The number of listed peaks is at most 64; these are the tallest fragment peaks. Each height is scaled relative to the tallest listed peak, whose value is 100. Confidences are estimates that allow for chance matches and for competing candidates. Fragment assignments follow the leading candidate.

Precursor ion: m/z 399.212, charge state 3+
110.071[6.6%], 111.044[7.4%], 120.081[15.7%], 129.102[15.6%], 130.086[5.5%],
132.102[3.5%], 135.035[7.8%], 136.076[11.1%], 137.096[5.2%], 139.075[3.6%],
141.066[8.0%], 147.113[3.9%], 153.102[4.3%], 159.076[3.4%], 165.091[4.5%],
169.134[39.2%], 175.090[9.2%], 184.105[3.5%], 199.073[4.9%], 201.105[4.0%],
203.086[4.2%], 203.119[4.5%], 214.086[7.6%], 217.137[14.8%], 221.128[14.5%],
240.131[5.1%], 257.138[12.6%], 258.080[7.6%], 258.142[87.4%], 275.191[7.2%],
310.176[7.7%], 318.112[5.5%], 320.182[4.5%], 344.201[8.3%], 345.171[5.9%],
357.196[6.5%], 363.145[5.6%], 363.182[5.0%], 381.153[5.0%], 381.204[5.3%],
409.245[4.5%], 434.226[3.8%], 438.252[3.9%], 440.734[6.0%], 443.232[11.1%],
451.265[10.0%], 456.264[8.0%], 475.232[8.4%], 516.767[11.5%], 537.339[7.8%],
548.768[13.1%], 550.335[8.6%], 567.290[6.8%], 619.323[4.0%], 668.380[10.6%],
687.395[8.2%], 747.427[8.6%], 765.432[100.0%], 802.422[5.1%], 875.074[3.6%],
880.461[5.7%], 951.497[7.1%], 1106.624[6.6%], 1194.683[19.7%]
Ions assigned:
* 147.113 = y1
* 310.176 = y2
* 409.245 = y3
* 537.339 = y4
* 668.380 = y5
* 765.432 = y6
* 880.461 = y7
* 440.734 = y7++
* 951.497 = y8
* 129.102 = y1-H2O
* 130.086 = y1-NH3
* 217.137 = a2
* 318.112 = MAD internal
* 357.196 = PMK internal
* 456.264 = PMKV internal
* 619.323 = PMKVY internal
* 136.076 = Y immonium
Candidate peptides:
  LMADPMKVYK | 99%
PTMs: none | Explained intensity: 33% | Bonds covered: 8 of 9 | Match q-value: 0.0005 | Protein match: Nuclear receptor corepressor 2 (NCOR2, Q9Y618) | Position in protein: 415-424 | Species: Homo sapiens | Neutral mass: 1194.614 Da
Likely also present: TFM[Oxidation]DHVLRY, 3+, precursor 399.86. Ions: y3 451.265, y4 550.335, y5 687.395, y6 802.422

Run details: The sample analysed here came from Homo sapiens. Sample conditions: material: primary tumor tissue (colon); clinical group: gastrointestinal stromal tumor; extract: HLA class I peptides (W6/32 immunoprecipitation). Which protease was used? None; the peptides were measured undigested. Instrument used: Orbitrap Ascend.